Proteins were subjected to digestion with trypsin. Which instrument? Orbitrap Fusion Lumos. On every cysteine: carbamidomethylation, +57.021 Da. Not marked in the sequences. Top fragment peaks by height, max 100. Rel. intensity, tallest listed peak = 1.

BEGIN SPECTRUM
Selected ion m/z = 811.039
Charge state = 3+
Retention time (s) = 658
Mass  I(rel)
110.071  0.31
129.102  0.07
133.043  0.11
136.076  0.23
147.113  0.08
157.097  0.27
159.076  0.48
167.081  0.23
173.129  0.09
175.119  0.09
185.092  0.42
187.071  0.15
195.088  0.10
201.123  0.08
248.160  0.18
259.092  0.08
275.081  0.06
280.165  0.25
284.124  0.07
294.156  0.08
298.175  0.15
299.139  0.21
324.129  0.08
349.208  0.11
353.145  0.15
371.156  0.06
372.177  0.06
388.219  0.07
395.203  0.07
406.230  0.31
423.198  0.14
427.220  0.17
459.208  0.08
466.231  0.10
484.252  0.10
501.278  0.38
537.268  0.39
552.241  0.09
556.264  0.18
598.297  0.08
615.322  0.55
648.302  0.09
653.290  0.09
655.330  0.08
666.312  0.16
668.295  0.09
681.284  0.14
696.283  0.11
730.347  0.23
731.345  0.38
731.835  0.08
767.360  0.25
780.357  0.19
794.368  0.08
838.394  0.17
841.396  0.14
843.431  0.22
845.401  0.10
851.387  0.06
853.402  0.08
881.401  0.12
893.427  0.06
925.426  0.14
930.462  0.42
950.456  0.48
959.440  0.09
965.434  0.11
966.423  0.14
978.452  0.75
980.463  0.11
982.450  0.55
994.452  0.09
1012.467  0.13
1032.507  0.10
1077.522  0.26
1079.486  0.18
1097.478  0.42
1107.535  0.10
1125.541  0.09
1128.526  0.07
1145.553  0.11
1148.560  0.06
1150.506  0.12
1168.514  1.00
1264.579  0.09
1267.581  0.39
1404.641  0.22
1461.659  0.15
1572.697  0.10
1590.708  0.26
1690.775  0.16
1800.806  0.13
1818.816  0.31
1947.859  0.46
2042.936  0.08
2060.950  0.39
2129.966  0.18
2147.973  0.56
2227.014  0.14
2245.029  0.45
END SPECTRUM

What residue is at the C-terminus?
K (lysine).

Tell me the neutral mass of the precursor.
Result 2430.095 Da; calc: (m/z − 1.00728) × 3.

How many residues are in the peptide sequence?
A total of 24 residues.

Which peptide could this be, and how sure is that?
DAPSLEEVEGHVADGSATEMGTTK, probability 99%

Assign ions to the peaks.
110.071: imm. H
129.102: y1-H2O
147.113: y1
157.097: internal PS-CO
159.076: a2
167.081: internal PS-H2O
173.129: internal SL-CO
185.092: internal PS
187.071: b2
195.088: internal GH
201.123: internal SL
248.160: y2
259.092: internal EE
280.165: internal PSL-H2O
284.124: b3
294.156: internal GHV
298.175: internal PSL
324.129: internal EGH
349.208: y3
353.145: b4-H2O
371.156: b4
372.177: internal LEE
388.219: y4-H2O
406.230: y4
423.198: internal VEGH
427.220: internal PSLE
459.208: internal SLEE
466.231: b5-H2O
537.268: y5
556.264: internal PSLEE
648.302: y6-H2O
655.330: internal PSLEEV
666.312: y6
767.360: y7
838.394: y8
841.396: b8
925.426: y9
982.450: y10
1097.478: y11
1150.506: y12-H2O
1168.514: y12
1267.581: y13
1404.641: y14
1461.659: y15
1572.697: y16-H2O
1590.708: y16
1800.806: y18-H2O
1818.816: y18
1947.859: y19
2042.936: y20-H2O
2060.950: y20
2129.966: y21-H2O
2147.973: y21
2227.014: y22-H2O
2245.029: y22

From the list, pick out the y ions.
y1, y2, y3, y4, y5, y6, y7, y8, y9, y10, y11, y12, y13, y14, y15, y16, y18, y19, y20, y21 and y22.

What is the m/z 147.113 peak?
That's y1 at m/z 147.113, in other words the last residue (K), charge 1+.

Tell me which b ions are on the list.
b2, b3, b4 and b8.

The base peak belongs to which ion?
Peak at m/z 1168.514, assigned y12: the last 12 residues (ADGSATEMGTTK), charge 1+.